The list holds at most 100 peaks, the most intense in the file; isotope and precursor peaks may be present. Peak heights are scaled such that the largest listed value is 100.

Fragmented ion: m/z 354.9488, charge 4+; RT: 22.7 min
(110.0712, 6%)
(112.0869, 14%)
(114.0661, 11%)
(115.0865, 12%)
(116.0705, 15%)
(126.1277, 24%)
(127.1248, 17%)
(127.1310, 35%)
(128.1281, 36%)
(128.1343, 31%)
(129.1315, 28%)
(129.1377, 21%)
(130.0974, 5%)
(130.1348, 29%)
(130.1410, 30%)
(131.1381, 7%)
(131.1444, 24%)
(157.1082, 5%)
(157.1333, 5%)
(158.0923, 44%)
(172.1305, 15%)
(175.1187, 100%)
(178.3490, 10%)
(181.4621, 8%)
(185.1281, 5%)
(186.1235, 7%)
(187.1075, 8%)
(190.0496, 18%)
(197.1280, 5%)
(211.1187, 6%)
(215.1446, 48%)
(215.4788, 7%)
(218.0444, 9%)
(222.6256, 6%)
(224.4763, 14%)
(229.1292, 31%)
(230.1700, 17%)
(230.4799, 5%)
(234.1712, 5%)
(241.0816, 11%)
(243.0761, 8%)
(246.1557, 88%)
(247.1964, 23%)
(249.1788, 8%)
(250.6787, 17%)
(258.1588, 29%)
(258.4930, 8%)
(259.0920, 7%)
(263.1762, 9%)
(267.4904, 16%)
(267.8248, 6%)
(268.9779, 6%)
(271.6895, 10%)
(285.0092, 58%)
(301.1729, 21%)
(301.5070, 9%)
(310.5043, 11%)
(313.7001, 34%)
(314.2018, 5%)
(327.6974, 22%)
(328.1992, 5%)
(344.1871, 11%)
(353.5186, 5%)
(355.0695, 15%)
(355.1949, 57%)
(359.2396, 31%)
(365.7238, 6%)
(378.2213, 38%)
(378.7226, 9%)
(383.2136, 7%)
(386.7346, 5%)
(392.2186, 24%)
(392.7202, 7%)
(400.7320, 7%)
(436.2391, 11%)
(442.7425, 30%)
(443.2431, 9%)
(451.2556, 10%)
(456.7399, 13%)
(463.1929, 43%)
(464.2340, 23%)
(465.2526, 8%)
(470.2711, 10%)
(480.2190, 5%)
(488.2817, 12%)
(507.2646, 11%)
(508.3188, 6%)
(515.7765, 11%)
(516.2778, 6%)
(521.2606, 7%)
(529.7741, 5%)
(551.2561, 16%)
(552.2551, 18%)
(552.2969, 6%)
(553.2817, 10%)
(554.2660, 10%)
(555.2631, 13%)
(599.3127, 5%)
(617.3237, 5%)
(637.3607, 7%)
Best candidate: [+229.1629]-RREEEELAR
ID confidence: almost certain
Formula: C55[13C]4H102N19[15N]O20
Theoretical neutral mass: 1415.7684 Da
Precursor error: -1.6 ppm
Cleavages seen: 7 of 8
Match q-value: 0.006
Observed mass: 1415.766 Da
Residues whose order the peaks leave open: R1-R2
Interpreted peaks: 175.1187 (y1), 246.1557 (y2), 158.0923 (y1-NH3), 128.1281 (tag reporter), 127.1310 (tag reporter), 128.1343 (tag reporter), 229.1292 (y2-NH3), 359.2396 (y3), 130.1410 (tag reporter), 130.1348 (tag reporter), 129.1315 (tag reporter), 131.1444 (tag reporter), 392.2186 (b4-NH3++), 126.1277 (tag reporter), 327.6974 (b3-NH3++), 129.1377 (tag reporter), 127.1248 (tag reporter), 230.1700 (tag ion), 267.4904 (b4+++), 224.4763 (b3+++), 112.0869 (imm. R-NH3), 456.7399 (b5-NH3++), 488.2817 (y4), 310.5043 (b5+++), 271.6895 (b2++), 470.2711 (y4-H2O), 263.1762 (b2-NH3++), 465.2526 (b5++), 181.4621 (b2+++), 400.7320 (b4++), 392.7202 (b4-NH3++ isotope), 521.2606 (b6-NH3++), 131.1381 (tag reporter), 267.8248 (b4+++ isotope), 529.7741 (b6++), 157.1082 (y1-H2O), 599.3127 (y5-H2O), 328.1992 (b3-NH3++ isotope), 617.3237 (y5)

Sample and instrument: The study covers Homo sapiens and Mus musculus. Recorded for this sample: material: patient-derived xenograft tumor; clinical group: ER-positive breast cancer; fraction: 04. Cleaved with trypsin. Mass spectrometer LTQ Orbitrap, fragmentation HCD.